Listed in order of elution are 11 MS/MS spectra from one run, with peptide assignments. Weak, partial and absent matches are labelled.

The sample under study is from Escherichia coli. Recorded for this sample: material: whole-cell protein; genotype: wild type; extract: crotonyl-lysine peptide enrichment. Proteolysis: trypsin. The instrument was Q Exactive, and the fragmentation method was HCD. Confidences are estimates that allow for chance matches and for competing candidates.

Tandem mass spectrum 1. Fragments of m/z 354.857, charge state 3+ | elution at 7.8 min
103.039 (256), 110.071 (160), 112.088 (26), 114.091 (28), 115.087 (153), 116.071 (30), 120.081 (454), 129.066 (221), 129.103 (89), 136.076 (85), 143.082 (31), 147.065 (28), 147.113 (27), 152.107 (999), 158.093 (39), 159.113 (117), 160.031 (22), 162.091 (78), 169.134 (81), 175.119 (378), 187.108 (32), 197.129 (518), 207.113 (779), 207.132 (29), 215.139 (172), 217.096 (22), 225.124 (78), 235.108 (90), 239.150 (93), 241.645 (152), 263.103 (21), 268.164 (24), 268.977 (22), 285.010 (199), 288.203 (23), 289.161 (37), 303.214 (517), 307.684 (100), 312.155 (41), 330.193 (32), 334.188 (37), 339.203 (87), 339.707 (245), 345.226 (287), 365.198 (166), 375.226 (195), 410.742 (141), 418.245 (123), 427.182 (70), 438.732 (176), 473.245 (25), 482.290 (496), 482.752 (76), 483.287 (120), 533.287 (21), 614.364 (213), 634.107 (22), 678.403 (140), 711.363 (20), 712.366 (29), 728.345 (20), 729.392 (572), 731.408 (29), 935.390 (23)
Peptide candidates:
1. VSFDK[+68.0262]DKR (99%)
Stretches of unproven order: V1-S2
Marked peaks:
- 175.119: y1
- 303.214: y2
- 418.245: y3
- 614.364: y4
- 307.684: y4 2+
- 729.392: y5
- 365.198: y5 2+
- 438.732: y6 2+
- 187.108: b2
- 158.093: y1-NH3
- 712.366: y5-NH3
- 473.245: y7-H2O 2+
- 159.113: a2
- 427.182: internal-DK[+68.0262]D
- 112.088: imm. R-NH3
- 120.081: imm. F

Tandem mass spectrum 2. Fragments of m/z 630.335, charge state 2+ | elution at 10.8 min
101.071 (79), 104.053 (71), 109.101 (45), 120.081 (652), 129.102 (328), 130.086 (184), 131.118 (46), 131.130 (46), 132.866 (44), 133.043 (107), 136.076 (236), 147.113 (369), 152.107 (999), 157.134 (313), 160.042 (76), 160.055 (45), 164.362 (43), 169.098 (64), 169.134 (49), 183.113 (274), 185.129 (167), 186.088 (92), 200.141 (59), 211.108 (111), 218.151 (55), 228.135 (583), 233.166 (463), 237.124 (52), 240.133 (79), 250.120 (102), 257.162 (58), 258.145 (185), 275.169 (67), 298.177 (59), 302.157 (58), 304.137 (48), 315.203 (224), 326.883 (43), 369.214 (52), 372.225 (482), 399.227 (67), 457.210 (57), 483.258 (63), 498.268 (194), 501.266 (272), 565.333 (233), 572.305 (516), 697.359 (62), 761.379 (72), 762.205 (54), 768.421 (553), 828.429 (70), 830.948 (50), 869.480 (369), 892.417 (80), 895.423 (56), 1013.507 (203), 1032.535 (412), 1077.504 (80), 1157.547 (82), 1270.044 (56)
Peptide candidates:
1. LNYTK[+68.0262]AEGPAK (99%)
Stretches of unproven order: L1-N2
Marked peaks:
- 147.113: y1
- 218.151: y2
- 315.203: y3
- 372.225: y4
- 501.266: y5
- 572.305: y6
- 768.421: y7
- 869.480: y8
- 1032.535: y9
- 228.135: b2
- 129.102: y1-H2O
- 130.086: y1-NH3
- 298.177: y3-NH3
- 483.258: y5-H2O
- 211.108: b2-NH3
- 200.141: a2
- 169.098: internal-PA
- 369.214: internal-TK[+68.0262]A
- 136.076: imm. Y

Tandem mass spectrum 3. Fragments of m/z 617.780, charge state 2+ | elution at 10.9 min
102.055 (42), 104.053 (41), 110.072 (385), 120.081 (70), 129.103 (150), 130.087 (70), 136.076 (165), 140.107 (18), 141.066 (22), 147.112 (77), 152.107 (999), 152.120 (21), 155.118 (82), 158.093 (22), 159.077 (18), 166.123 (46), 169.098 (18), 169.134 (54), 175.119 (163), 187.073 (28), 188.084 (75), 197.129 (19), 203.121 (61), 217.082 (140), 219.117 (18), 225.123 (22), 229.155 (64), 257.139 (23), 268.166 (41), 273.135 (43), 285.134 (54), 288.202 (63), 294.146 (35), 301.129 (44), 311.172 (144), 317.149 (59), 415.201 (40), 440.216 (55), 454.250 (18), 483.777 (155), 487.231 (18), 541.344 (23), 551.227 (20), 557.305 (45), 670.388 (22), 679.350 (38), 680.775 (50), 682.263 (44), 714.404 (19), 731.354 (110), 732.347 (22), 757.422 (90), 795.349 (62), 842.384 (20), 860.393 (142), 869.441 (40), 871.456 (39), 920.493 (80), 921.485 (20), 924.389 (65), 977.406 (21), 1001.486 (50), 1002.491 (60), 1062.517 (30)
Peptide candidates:
1. NK[+68.0262]ELMDNM[+15.9949]R (70%)
2. NK[+68.0262]ELM[+15.9949]DNMR (15%)
These differ only in where the modification sits.
Marked peaks (top candidate):
- 175.119: y1
- 551.227: y4
- 682.263: y5
- 795.349: y6
- 924.389: y7
- 311.172: b2
- 440.216: b3
- 158.093: y1-NH3
- 731.354: y6-CH4SO
- 860.393: y7-CH4SO
- 294.146: b2-NH3
- 102.055: imm. E
- 104.053: imm. M

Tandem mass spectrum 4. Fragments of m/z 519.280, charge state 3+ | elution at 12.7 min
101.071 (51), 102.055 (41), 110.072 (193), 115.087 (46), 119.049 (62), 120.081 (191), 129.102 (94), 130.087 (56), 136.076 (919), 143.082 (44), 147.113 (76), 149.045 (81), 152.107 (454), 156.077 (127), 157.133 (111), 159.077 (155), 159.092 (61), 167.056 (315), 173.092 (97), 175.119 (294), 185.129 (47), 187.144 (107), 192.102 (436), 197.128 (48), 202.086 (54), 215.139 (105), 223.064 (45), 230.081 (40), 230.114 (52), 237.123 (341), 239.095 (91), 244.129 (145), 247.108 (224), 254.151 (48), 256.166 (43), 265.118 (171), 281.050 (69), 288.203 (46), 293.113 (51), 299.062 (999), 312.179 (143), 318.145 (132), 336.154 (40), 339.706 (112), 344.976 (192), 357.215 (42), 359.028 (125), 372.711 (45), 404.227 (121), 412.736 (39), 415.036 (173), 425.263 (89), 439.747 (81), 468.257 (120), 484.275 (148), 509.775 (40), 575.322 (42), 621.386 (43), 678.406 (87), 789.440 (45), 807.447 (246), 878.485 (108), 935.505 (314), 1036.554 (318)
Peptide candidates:
1. YTAAITGAEGK[+68.0262]IHR (99%)
Stretches of unproven order: Y1-T2
Marked peaks:
- 175.119: y1
- 312.179: y2
- 425.263: y3
- 621.386: y4
- 678.406: y5
- 339.706: y5 2+
- 807.447: y6
- 404.227: y6 2+
- 878.485: y7
- 439.747: y7 2+
- 935.505: y8
- 468.257: y8 2+
- 1036.554: y9
- 575.322: y10 2+
- 265.118: b2
- 336.154: b3
- 789.440: y6-H2O
- 509.775: y9-H2O 2+
- 247.108: b2-H2O
- 318.145: b3-H2O
- 237.123: a2
- 115.087: internal-AA-CO
- 143.082: internal-AA
- 157.133: internal-AI-CO
- 159.077: internal-TG
- 173.092: internal-TA
- 185.129: internal-AI
- 187.144: internal-IT-CO
- 197.128: internal-IT-H2O
- 215.139: internal-IT
- 230.114: internal-TGA
- 244.129: internal-TAA
- 254.151: internal-GK[+68.0262]
- 256.166: internal-AAI
- 357.215: internal-TAAI
- 102.055: imm. E
- 110.072: imm. H
- 136.076: imm. Y

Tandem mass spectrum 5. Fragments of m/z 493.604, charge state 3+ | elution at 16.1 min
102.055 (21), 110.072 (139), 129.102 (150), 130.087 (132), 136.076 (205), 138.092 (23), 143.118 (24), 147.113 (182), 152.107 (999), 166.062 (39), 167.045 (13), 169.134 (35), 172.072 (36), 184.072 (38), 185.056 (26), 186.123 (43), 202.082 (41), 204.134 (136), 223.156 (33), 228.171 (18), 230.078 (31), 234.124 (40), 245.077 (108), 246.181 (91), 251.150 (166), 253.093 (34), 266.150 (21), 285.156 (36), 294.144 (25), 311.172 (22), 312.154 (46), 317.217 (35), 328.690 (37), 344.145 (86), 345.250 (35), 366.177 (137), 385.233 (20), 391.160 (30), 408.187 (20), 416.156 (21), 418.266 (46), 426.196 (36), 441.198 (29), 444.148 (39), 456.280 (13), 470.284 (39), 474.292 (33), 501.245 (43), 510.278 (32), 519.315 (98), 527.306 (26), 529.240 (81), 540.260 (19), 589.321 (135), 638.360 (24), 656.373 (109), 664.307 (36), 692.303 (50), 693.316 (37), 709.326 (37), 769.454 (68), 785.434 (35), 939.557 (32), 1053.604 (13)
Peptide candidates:
1. NDK[+68.0262]NGIIHTTIGK (99%)
Stretches of unproven order: N1-D2, G5-I6
Marked peaks:
- 147.113: y1
- 204.134: y2
- 317.217: y3
- 418.266: y4
- 519.315: y5
- 656.373: y6
- 328.690: y6 2+
- 769.454: y7
- 385.233: y7 2+
- 939.557: y9
- 470.284: y9 2+
- 1053.604: y10
- 527.306: y10 2+
- 230.078: b2
- 426.196: b3
- 129.102: y1-H2O
- 130.087: y1-NH3
- 186.123: y2-H2O
- 638.360: y6-H2O
- 408.187: b3-H2O
- 693.316: b6-NH3
- 202.082: a2
- 285.156: internal-NGI
- 110.072: imm. H

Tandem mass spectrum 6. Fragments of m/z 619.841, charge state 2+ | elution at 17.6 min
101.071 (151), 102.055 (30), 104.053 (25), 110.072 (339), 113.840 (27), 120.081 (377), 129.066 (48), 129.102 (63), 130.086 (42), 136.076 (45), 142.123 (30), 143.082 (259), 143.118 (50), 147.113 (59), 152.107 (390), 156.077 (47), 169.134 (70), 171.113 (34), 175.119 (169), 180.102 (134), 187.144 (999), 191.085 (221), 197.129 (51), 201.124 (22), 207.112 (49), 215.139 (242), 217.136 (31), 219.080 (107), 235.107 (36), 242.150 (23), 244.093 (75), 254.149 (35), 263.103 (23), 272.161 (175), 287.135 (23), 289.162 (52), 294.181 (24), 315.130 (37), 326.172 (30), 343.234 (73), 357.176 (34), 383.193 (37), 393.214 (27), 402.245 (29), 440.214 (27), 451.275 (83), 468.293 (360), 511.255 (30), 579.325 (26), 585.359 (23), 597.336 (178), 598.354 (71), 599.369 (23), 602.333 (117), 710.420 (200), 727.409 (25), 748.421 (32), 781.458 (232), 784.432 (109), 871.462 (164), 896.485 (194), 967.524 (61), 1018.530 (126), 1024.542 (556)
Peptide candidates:
1. TLGADALEPK[+68.0262]R (99%)
Stretches of unproven order: T1-L2, P9-K10
Marked peaks:
- 175.119: y1
- 468.293: y3
- 597.336: y4
- 710.420: y5
- 781.458: y6
- 896.485: y7
- 967.524: y8
- 1024.542: y9
- 215.139: b2
- 272.161: b3
- 579.325: y4-H2O
- 197.129: b2-H2O
- 254.149: b3-H2O
- 440.214: b5-H2O
- 511.255: b6-H2O
- 187.144: a2
- 101.071: internal-GA-CO
- 129.066: internal-GA
- 143.118: internal-LG-CO
- 171.113: internal-LG
- 242.150: internal-LGA
- 244.093: internal-GAD
- 294.181: internal-PK[+68.0262]
- 315.130: internal-GADA
- 357.176: internal-LGAD
- 102.055: imm. E

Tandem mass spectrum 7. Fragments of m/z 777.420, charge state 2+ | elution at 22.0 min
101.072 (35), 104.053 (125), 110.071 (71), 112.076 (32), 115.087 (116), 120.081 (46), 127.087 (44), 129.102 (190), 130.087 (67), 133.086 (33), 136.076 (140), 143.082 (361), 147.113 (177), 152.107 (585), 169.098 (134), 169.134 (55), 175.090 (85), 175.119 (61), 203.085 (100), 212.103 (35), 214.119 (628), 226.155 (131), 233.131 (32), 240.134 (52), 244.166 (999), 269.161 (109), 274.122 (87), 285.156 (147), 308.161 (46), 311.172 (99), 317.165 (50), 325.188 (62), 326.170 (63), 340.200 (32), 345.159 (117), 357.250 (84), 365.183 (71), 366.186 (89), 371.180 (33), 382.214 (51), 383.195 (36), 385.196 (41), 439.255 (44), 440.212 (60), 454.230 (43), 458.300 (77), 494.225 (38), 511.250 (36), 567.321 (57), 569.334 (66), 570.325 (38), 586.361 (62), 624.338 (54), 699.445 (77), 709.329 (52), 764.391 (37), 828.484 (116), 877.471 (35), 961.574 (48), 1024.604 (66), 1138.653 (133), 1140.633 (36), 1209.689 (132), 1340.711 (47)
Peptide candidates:
1. AAAMANK[+68.0262]ELQTIPK (99%)
Stretches of unproven order: none
Marked peaks:
- 147.113: y1
- 244.166: y2
- 357.250: y3
- 458.300: y4
- 586.361: y5
- 699.445: y6
- 828.484: y7
- 1024.604: y8
- 1138.653: y9
- 1209.689: y10
- 143.082: b2
- 214.119: b3
- 345.159: b4
- 129.102: y1-H2O
- 130.087: y1-NH3
- 226.155: y2-H2O
- 569.334: y5-NH3
- 709.329: b7-NH3
- 115.087: a2
- 317.165: a4
- 175.090: internal-AM-CO
- 203.085: internal-AM
- 274.122: internal-AAM
- 308.161: internal-K[+68.0262]E-H2O
- 311.172: internal-NK[+68.0262]
- 326.170: internal-K[+68.0262]E
- 439.255: internal-K[+68.0262]EL
- 440.212: internal-NK[+68.0262]E
- 511.250: internal-ANK[+68.0262]E
- 101.072: imm. Q
- 104.053: imm. M

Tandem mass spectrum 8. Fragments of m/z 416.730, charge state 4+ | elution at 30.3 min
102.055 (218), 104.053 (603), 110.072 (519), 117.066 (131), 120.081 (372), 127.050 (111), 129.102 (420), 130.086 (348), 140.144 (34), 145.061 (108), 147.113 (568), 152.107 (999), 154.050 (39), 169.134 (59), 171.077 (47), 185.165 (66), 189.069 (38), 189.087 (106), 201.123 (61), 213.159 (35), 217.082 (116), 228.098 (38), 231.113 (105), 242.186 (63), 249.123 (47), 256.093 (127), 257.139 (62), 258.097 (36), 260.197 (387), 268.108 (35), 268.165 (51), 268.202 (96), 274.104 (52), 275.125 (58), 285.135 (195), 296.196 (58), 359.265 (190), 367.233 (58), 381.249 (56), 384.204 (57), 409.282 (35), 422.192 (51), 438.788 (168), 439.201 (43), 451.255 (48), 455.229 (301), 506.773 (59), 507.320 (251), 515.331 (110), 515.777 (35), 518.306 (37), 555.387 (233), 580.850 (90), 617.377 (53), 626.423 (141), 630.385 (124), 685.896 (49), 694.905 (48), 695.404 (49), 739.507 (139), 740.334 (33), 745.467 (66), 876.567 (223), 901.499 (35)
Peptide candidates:
1. MGSEVFHHLAK[+68.0262]VLK (99%)
Stretches of unproven order: M1-G2
Marked peaks:
- 147.113: y1
- 260.197: y2
- 359.265: y3
- 555.387: y4
- 626.423: y5
- 739.507: y6
- 876.567: y7
- 438.788: y7 2+
- 507.320: y8 2+
- 580.850: y9 2+
- 630.385: y10 2+
- 694.905: y11 2+
- 189.069: b2
- 129.102: y1-H2O
- 130.086: y1-NH3
- 242.186: y2-H2O
- 685.896: y11-H2O 2+
- 117.066: internal-GS-CO
- 127.050: internal-GS-H2O
- 145.061: internal-GS
- 185.165: internal-VL-CO
- 189.087: internal-SE-CO
- 213.159: internal-VL
- 217.082: internal-SE
- 256.093: internal-GSE-H2O
- 257.139: internal-FH-CO
- 268.165: internal-AK[+68.0262]
- 268.202: internal-K[+68.0262]V-CO
- 274.104: internal-GSE
- 275.125: internal-HH
- 285.135: internal-FH
- 296.196: internal-K[+68.0262]V
- 367.233: internal-AK[+68.0262]V
- 381.249: internal-LAK[+68.0262]
- 384.204: internal-VFH
- 409.282: internal-K[+68.0262]VL
- 422.192: internal-FHH
- 518.306: internal-HLAK[+68.0262]
- 102.055: imm. E
- 104.053: imm. M
- 110.072: imm. H
- 120.081: imm. F
- 695.404: y11 2+ iso1

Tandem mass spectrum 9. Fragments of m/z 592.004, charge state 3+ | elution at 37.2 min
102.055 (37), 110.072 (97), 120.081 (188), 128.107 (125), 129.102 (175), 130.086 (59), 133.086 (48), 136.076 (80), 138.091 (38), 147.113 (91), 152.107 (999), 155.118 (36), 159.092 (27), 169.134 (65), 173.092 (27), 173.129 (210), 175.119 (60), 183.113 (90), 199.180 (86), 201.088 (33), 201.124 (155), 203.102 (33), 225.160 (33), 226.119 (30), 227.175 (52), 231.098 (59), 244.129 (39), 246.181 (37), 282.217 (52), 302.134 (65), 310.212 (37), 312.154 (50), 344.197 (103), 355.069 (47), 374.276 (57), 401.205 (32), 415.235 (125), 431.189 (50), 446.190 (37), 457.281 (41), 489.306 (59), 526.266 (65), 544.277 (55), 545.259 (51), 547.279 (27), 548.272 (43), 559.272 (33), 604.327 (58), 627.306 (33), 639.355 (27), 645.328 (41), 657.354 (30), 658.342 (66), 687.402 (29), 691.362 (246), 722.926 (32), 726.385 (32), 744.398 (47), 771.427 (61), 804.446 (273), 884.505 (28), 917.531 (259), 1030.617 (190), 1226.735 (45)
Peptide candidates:
1. VTEAFK[+68.0262]IILSDDKVK (99%)
Stretches of unproven order: V1-T2
Marked peaks:
- 147.113: y1
- 246.181: y2
- 374.276: y3
- 489.306: y4
- 604.327: y5
- 691.362: y6
- 804.446: y7
- 917.531: y8
- 1030.617: y9
- 1226.735: y10
- 687.402: y11 2+
- 722.926: y12 2+
- 201.124: b2
- 401.205: b4
- 548.272: b5
- 744.398: b6
- 129.102: y1-H2O
- 130.086: y1-NH3
- 183.113: b2-H2O
- 312.154: b3-H2O
- 726.385: b6-H2O
- 173.129: a2
- 173.092: internal-EA-CO
- 199.180: internal-II-CO
- 201.088: internal-EA
- 203.102: internal-TE-CO
- 227.175: internal-II
- 231.098: internal-TE
- 244.129: internal-DK
- 282.217: internal-K[+68.0262]I-CO
- 302.134: internal-TEA
- 310.212: internal-K[+68.0262]I
- 344.197: internal-FK[+68.0262]
- 415.235: internal-AFK[+68.0262]
- 446.190: internal-SDDK
- 457.281: internal-FK[+68.0262]I
- 544.277: internal-EAFK[+68.0262]
- 102.055: imm. E
- 120.081: imm. F

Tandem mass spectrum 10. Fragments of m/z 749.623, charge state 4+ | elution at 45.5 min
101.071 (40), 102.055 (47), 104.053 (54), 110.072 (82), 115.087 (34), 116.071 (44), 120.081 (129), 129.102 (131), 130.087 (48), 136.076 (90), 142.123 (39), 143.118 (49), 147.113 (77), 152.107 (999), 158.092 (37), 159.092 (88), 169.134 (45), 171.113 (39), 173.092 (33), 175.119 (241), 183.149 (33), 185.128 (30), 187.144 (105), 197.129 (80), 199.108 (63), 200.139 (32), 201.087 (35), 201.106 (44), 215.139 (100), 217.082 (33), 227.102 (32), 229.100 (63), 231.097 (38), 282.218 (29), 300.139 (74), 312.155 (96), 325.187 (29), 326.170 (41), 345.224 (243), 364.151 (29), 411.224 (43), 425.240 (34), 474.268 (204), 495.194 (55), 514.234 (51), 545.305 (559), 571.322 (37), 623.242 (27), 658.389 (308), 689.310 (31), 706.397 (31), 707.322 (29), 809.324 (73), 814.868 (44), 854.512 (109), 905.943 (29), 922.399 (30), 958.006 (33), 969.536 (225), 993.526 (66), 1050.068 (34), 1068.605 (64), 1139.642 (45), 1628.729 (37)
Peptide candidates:
1. ITESEFLWQHNQDPMAVDK[+68.0262]LAEGIR (99%)
Stretches of unproven order: I1-T2, E3-F6, L7-D13, P14-M15, G23-I24
Marked peaks:
- 175.119: y1
- 345.224: y3
- 474.268: y4
- 545.305: y5
- 658.389: y6
- 854.512: y7
- 969.536: y8
- 1068.605: y9
- 1139.642: y10
- 215.139: b2
- 707.322: b6
- 1628.729: b13
- 814.868: b13 2+
- 158.092: y1-NH3
- 197.129: b2-H2O
- 326.170: b3-H2O
- 689.310: b6-H2O
- 187.144: a2
- 143.118: internal-AV-CO
- 171.113: internal-AV
- 173.092: internal-AE-CO
- 185.128: internal-LA
- 201.087: internal-AE
- 201.106: internal-PM-CO
- 217.082: internal-ES
- 229.100: internal-PM
- 231.097: internal-TE
- 300.139: internal-PMA
- 312.155: internal-DK[+68.0262]
- 364.151: internal-SEF
- 411.224: internal-VDK[+68.0262]
- 425.240: internal-DK[+68.0262]L
- 495.194: internal-HNQD
- 514.234: internal-PMAVD
- 101.071: imm. Q
- 102.055: imm. E
- 104.053: imm. M
- 110.072: imm. H
- 120.081: imm. F
- 159.092: imm. W

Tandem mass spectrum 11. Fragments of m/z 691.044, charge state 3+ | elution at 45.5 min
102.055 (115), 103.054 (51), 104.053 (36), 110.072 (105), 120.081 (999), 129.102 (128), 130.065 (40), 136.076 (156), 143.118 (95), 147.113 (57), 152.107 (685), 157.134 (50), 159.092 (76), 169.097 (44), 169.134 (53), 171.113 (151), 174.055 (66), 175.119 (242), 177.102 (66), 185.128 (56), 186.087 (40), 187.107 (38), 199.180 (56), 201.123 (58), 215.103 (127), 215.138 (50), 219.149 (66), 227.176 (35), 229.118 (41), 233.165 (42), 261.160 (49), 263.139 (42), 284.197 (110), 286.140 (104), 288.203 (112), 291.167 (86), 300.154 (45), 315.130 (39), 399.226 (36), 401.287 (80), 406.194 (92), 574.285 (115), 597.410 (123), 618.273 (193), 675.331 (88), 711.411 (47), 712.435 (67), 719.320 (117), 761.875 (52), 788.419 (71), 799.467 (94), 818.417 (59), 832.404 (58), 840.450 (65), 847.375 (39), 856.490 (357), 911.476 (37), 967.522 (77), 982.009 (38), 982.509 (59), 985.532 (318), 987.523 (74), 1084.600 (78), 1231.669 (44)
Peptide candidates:
1. VALIENAEFVEGSDK[+68.0262]LLR (90%)
Stretches of unproven order: V1-A2, I4-A7
Marked peaks:
- 175.119: y1
- 288.203: y2
- 401.287: y3
- 597.410: y4
- 712.435: y5
- 799.467: y6
- 856.490: y7
- 985.532: y8
- 1084.600: y9
- 1231.669: y10
- 171.113: b2
- 284.197: b3
- 711.411: b7
- 840.450: b8
- 987.523: b9
- 967.522: y8-H2O
- 143.118: a2
- 157.134: internal-AL-CO
- 185.128: internal-AL
- 186.087: internal-NA
- 199.180: internal-LI-CO
- 201.123: internal-VE-CO
- 227.176: internal-LI
- 229.118: internal-VE
- 286.140: internal-VEG
- 315.130: internal-ENA
- 102.055: imm. E
- 120.081: imm. F